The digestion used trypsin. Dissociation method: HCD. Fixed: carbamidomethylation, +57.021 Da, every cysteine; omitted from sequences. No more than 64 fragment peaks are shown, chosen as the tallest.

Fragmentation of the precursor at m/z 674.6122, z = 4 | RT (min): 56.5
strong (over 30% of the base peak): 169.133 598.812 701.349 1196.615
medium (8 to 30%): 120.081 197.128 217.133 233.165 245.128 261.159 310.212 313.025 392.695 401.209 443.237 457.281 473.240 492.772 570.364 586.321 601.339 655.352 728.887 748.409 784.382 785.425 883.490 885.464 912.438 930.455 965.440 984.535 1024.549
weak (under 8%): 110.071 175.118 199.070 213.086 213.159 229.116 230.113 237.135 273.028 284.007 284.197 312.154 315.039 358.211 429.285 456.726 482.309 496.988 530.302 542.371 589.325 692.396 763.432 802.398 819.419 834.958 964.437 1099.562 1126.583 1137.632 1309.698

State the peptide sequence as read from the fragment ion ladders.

Precursor m/z 674.6122 at 4+ works out to 2694.420 Da neutral mass.

Here is the y series, read from the C-terminus and starting from water plus a proton (19.018):
y1 175.118: +156.100 = R
y ion 530.302: +355.184 = an unresolved gap
y ion 601.339: +71.037 = A
y ion 748.409: +147.070 = F
y ion 885.464: +137.055 = H
y ion 984.535: +99.071 = V
y ion 1099.562: +115.027 = D
y ion 1196.615: +97.053 = P
y ion 1309.698: +113.083 = L/I
The last y ion falls 1385.73 short of MH+, which corresponds to an unresolved gap

b ions read from the N-terminal end; the starting point is a proton (1.007):
b2 245.128: +244.121 = a gap (could be F + P, or L/I + M, in either order)
b3 358.211: +113.083 = L/I
b4 473.240: +115.029 = D
b5 586.321: +113.081 = L/I
b6 701.349: +115.028 = D
b7 802.398: +101.049 = T
b8 930.455: +128.057 = Q
b10 1126.583: +196.128 = a gap (could be P + V, in either order)

Between the cleavages of b 1126.583 and y 1309.698, by the precursor mass: 260.15 = a gap (could be F + L/I, in either order)

These steps get as far as [244.121]LDLDTQ[196.128][260.15]LPDVHFA[355.184]R, leaving the gaps open. Mass does not tell L from I, so L stands for either.

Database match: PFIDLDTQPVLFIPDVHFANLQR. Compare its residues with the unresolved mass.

PF weighs 244.121, for the gap of 244.121.
PV weighs 196.121, for the gap of 196.128.
LF weighs 260.152, for the gap of 260.15.
NLQ weighs 355.186, for the gap of 355.184.
Total: 2694.417 Da calculated, 2694.420 Da from the precursor.

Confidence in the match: firm, 99%
Identified fragments: y1 = 175.118 | y4 = 530.302 | y5 = 601.339 | y6 = 748.409 | y7 = 885.464 | y7²⁺ = 443.237 | y8 = 984.535 | y8²⁺ = 492.772 | y9 = 1099.562 | y10 = 1196.615 | y10²⁺ = 598.812 | y11 = 1309.698 | y11²⁺ = 655.352 | y12²⁺ = 728.887 | y13²⁺ = 785.425 | y14²⁺ = 834.958 | y15²⁺ = 883.490 | y15³⁺ = 589.325 | b2 = 245.128 | b3 = 358.211 | b4 = 473.240 | b5 = 586.321 | b6 = 701.349 | b7 = 802.398 | b8 = 930.455 | b10 = 1126.583 | b7-H2O = 784.382 | b8-H2O = 912.438 | a2 = 217.133 | internal PV-CO = 169.133 | internal PV = 197.128 | internal PD = 213.086 | internal VL = 213.159 | internal ID = 229.116 | internal TQ = 230.113 | internal FI-CO = 233.165 | internal VH = 237.135 | internal FI = 261.159 | internal PVL = 310.212 | internal PDV = 312.154 | internal PVLF = 457.281 | internal PVLFI = 570.364 | H immonium = 110.071 | F immonium = 120.081